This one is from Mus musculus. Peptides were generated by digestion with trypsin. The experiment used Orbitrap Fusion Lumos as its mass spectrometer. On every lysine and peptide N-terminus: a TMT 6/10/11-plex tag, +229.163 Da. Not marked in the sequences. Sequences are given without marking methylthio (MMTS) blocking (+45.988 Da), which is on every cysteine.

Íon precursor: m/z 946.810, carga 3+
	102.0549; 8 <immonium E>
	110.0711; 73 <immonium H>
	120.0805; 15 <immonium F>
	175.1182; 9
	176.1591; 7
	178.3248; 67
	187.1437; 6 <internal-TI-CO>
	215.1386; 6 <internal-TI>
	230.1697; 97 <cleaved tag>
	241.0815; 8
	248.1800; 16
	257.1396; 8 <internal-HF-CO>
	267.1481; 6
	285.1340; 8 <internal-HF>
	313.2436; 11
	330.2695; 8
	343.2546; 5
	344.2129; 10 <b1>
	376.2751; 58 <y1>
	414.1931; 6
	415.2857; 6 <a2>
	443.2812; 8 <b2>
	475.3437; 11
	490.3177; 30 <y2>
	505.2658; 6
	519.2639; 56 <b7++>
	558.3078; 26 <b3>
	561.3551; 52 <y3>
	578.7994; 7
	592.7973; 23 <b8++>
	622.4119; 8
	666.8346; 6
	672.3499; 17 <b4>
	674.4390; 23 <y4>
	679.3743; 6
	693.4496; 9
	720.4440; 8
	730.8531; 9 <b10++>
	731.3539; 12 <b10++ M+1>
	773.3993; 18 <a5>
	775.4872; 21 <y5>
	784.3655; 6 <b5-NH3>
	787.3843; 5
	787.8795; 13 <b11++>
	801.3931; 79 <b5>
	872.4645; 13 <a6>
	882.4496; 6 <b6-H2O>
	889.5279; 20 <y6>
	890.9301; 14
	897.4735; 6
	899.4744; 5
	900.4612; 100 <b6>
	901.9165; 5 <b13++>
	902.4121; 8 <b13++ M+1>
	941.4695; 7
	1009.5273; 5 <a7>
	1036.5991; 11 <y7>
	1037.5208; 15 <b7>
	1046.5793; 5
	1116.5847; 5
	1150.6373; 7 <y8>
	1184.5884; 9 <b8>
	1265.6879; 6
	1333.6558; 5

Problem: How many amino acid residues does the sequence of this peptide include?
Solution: Peptide length = 20 residues.

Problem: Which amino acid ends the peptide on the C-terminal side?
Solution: Lysine, K.

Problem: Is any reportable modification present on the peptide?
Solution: The answer is yes: deamidation on N3.

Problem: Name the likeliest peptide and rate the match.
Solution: NVN[Deamidated]NEVHFFENNNFNTIANK, probability 98%